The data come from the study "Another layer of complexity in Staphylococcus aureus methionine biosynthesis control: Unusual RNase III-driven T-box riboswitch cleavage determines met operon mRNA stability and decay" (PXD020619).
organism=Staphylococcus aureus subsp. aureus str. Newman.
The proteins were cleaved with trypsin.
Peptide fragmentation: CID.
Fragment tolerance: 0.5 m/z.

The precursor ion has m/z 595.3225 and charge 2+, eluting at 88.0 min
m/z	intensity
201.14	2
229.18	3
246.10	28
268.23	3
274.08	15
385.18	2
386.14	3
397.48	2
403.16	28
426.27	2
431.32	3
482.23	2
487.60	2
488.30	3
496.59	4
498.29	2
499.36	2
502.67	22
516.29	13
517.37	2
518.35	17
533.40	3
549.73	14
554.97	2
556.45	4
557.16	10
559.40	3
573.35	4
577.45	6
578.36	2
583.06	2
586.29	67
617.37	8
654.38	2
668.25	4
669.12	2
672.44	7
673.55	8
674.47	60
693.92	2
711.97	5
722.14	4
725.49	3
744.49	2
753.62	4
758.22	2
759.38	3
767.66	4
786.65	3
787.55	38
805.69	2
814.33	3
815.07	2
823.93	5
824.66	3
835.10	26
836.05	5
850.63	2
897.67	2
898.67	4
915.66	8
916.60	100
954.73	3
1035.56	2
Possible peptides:
1) C(+57.02)IEIGVSYLK(+8.01) | very strong
Modified residues: carbamidomethylation on C1 and a heavy SILAC label on K10 | Formula: C47[13C]6H88N10[15N]2O16S | Intensity explained: 68% | Cleavages seen: 8 of 9 | From protein: Uncharacterized peptidase SAV1708 (SAV1708, Q99TF5) | Location: 149-158 | Precursor neutral mass: 1188.630 Da | Order not shown by the fragments: C1-I2
Interpreted peaks:
m/z 246.10: a2
m/z 268.23: y2
m/z 274.08: b2
m/z 385.18: b3-H2O
m/z 403.16: b3
m/z 431.32: y3
m/z 488.30: a4
m/z 498.29: b4-H2O
m/z 516.29: b4
m/z 517.37: b4 isotope
m/z 518.35: y4
m/z 573.35: b5
m/z 586.29: prec-H2O(2+)
m/z 617.37: y5
m/z 654.38: b6-H2O
m/z 672.44: b6
m/z 674.47: y6
m/z 759.38: b7
m/z 787.55: y7
m/z 916.60: y8
m/z 1035.56: b9